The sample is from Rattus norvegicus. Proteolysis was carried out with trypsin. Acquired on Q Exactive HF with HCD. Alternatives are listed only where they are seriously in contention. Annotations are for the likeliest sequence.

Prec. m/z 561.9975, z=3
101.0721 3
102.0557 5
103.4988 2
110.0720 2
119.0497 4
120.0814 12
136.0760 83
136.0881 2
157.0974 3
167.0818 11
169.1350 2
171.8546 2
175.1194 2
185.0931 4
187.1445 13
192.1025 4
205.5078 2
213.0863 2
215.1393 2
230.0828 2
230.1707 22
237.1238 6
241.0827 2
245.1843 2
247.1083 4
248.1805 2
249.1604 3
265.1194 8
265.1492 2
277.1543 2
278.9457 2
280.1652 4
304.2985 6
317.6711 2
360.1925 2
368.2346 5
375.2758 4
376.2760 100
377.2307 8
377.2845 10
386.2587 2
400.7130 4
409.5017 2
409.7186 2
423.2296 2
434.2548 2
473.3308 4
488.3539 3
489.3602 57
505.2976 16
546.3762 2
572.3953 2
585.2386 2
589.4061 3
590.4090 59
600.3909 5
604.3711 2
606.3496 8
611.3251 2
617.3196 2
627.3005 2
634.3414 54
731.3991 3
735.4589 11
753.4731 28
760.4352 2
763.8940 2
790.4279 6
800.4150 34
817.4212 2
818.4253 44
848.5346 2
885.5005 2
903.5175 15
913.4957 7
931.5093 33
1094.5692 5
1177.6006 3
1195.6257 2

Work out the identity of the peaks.
mz,ion
376.2760,y1
489.3602,y2
245.1843,y2++
590.4090,y3
753.4731,y4
505.2976,b2
634.3414,b3
731.3991,b4
818.4253,b5
931.5093,b6
1094.5692,b7
1195.6257,b8
572.3953,y3-H2O
735.4589,y4-H2O
368.2346,y4-H2O++
617.3196,b3-NH3
800.4150,b5-H2O
913.4957,b6-H2O
1177.6006,b8-H2O
606.3496,a3
790.4279,a5
903.5175,a6
157.0974,int(PS-CO)
167.0818,int(PS-H2O)
185.0931,int(PS)
187.1445,int(TI-CO)
215.1393,int(TI)
237.1238,int(YT-CO)
247.1083,int(YT-H2O)
249.1604,int(LY-CO)
265.1194,int(YT)
277.1543,int(LY)
101.0721,Q immonium
102.0557,E immonium
120.0814,F immonium
136.0760,Y immonium
230.1707,intact tag

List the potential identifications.
#1 [+229.1629]-FQEPSLYTIK[+229.1629] [almost certain]

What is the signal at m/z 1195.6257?
The m/z 1195.6257 peak is b8, meaning the first 8 residues (FQEPSLYT), charge 1+.